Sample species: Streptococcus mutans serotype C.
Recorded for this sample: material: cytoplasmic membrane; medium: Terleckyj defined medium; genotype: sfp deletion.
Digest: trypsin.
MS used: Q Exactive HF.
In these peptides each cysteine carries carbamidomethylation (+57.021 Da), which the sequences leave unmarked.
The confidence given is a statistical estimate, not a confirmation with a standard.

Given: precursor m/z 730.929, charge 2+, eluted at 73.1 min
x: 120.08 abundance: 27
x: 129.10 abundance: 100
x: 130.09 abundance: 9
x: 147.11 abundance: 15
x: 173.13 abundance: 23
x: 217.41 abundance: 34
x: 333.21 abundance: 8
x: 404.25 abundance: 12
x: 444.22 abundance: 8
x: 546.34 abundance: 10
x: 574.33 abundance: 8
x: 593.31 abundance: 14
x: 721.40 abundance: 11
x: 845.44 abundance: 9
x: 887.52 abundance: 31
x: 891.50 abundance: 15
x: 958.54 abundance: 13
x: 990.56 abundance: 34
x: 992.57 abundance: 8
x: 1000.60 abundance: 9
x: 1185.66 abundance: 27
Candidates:
1. KFANIGDVIVASVK	99%
Molecular formula: C67H113N17O19 | Share of listed intensity explained: 67% | Backbone bonds with an ion: 8 of 13 | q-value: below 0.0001 | From protein: Large ribosomal subunit protein uL14 (rplN, Q8DS23) | Position in protein: 31-44 | Taxon: Streptococcus mutans | Stretches of unproven order: K1-F2, A3-N4, G6-V8, S12-V13
Peak labels:
* 129.10 = y1-H2O
* 887.52 = y9
* 1185.66 = y12
* 120.08 = immonium F
* 147.11 = y1
* 958.54 = b9
* 404.25 = y4
* 546.34 = a5
* 1000.60 = y10
* 130.09 = y1-NH3
* 845.44 = b8
* 444.22 = b4-NH3
* 333.21 = y3
* 574.33 = b5